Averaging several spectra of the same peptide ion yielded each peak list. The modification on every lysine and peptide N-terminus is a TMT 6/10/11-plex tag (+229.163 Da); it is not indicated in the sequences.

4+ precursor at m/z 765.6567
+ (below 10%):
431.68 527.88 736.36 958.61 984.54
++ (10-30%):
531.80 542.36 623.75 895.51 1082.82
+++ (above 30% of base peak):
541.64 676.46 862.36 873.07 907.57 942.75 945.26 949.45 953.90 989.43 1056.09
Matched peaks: 676.46 y4; 862.36 y6; 431.68 y6++; 949.45 y7; 531.80 y8++; 623.75 y10++; 953.90 y17++; 989.43 y18++; 1082.82 b8; 907.57 b16++; 942.75 b17++; 1056.09 b19++; 895.51 b6-NH3
Sequence: NINPDEAVAYGAAVQAAILSGEGNEK
Reliability: 90%
Molecular formula: C127[13C]8H217N33[15N]2O45
Monoisotopic mass: 3058.5977 Da
Bond coverage: 8 of 25
Order not shown by the fragments: N1-V8, Y10-A16, G21-E22, G23-K26

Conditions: organism=Zea mays. MS/MS fragmentation: CID. Low-resolution MS/MS; allow 0.5 m/z on fragment masses.